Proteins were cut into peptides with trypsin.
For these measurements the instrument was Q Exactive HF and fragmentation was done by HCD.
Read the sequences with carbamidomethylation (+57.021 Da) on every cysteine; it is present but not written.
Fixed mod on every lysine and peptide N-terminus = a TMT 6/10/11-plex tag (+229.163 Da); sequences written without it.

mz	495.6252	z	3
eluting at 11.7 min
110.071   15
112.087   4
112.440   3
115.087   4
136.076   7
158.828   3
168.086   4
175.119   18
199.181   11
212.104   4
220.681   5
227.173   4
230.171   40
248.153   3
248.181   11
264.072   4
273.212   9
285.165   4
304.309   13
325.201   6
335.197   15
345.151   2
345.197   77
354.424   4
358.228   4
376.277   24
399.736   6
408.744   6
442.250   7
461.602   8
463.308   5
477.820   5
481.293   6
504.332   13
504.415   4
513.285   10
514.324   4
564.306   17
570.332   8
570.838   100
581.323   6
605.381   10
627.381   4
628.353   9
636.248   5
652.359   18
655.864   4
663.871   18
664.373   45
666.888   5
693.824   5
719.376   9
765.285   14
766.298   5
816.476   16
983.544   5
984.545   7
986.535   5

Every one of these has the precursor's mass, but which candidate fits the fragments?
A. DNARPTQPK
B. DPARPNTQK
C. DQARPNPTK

B - DPARPNTQK. The b and y ions that match come to 3 for A, 10 for B and 3 for C.

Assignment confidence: 0.99
Peaks accounted for:
* 112.087 = Imm-R-NH3
* 212.104 = int(PN)
* 230.171 = whole tag
* 335.197 = b4^2
* 345.197 = b1
* 376.277 = y1
* 399.736 = y5-H2O^2
* 408.744 = y5^2
* 442.250 = b2
* 504.332 = y2
* 513.285 = b3
* 570.838 = y8^2
* 605.381 = y3
* 652.359 = b4-NH3
* 816.476 = y5